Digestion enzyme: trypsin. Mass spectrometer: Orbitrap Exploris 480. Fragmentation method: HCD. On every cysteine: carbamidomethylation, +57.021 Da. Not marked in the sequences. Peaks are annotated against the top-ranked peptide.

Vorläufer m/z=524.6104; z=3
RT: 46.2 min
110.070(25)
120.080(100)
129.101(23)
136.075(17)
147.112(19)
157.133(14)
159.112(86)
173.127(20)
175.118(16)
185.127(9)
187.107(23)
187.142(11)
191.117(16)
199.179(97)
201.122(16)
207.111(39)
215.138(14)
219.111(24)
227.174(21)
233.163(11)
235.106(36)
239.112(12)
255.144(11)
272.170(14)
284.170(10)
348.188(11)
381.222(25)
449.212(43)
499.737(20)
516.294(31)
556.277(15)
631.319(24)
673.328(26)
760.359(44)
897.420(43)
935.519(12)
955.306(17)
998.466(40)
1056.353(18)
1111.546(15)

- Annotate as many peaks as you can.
  * 175.118 = y1
* 272.170 = y2
* 516.294 = y4
* 631.319 = y5
* 760.359 = y6
* 897.420 = y7
* 449.212 = y7 2+
* 998.466 = y8
* 499.737 = y8 2+
* 1111.546 = y9
* 556.277 = y9 2+
* 673.328 = y11 2+
* 227.174 = b2
* 255.144 = y2-NH3
* 199.179 = a2
* 173.127 = int(IS-CO)
* 187.142 = int(LT-CO)
* 201.122 = int(IS)
* 207.111 = int(SF-CO)
* 215.138 = int(LT)
* 235.106 = int(SF)
* 239.112 = int(TH)
* 348.188 = int(ISF)
* 110.070 = Imm-H
* 120.080 = Imm-F

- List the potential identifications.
  LISFLTHEDIMPR - very strong

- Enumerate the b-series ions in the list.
  b2.